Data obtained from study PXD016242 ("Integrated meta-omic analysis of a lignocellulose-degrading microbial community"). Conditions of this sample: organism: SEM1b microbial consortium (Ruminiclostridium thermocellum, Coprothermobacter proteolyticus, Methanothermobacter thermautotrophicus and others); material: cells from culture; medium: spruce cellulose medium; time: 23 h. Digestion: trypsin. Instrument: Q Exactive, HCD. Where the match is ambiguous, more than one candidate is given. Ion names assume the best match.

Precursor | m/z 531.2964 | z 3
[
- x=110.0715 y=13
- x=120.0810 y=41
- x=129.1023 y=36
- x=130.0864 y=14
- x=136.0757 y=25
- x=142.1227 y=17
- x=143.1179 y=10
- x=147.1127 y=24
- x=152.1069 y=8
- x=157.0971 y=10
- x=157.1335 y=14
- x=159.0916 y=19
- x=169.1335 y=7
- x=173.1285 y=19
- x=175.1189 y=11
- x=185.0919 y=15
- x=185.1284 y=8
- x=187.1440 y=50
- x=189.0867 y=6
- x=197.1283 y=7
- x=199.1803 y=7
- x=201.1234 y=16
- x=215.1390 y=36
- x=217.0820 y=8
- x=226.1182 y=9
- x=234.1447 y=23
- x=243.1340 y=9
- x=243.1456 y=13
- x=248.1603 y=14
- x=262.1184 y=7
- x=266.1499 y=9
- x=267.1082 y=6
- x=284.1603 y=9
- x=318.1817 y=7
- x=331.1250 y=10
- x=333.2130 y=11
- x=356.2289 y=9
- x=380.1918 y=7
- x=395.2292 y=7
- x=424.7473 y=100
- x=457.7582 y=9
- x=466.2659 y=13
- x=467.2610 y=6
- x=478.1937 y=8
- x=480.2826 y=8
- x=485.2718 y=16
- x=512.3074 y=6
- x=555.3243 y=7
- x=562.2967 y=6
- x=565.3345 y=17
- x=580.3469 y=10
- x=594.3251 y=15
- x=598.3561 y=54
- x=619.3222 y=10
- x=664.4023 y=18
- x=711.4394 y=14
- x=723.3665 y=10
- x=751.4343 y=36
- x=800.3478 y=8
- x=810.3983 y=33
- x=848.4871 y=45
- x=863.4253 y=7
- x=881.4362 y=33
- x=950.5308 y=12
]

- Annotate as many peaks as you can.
  - 120.0810: Imm-F
- 129.1023: y1-H2O
- 130.0864: y1-NH3
- 147.1127: y1
- 226.1182: b2-NH3
- 234.1447: y2
- 243.1456: b2
- 331.1250: SEN internal
- 333.2130: y3
- 356.2289: b3
- 467.2610: b4-H2O
- 478.1937: SENF internal
- 480.2826: y4
- 485.2718: b4
- 580.3469: b5-H2O
- 594.3251: y5
- 598.3561: b5
- 711.4394: b6
- 723.3665: y6
- 810.3983: y7
- 863.4253: y8-H2O
- 881.4362: y8

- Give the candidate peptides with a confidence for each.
  1. NKIELIASENFVSK [very high, 99%]

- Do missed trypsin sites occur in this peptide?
  n = 1; after K2.

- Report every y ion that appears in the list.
  y1, y2, y3, y4, y5, y6, y7 and y8.

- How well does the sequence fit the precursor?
  Referenced to the computed m/z of 531.2945, the error is +3.5 ppm.

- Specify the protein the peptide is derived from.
  Serine hydroxymethyltransferase (glyA, A3DEB1, Acetivibrio thermocellus), residues 27 to 40.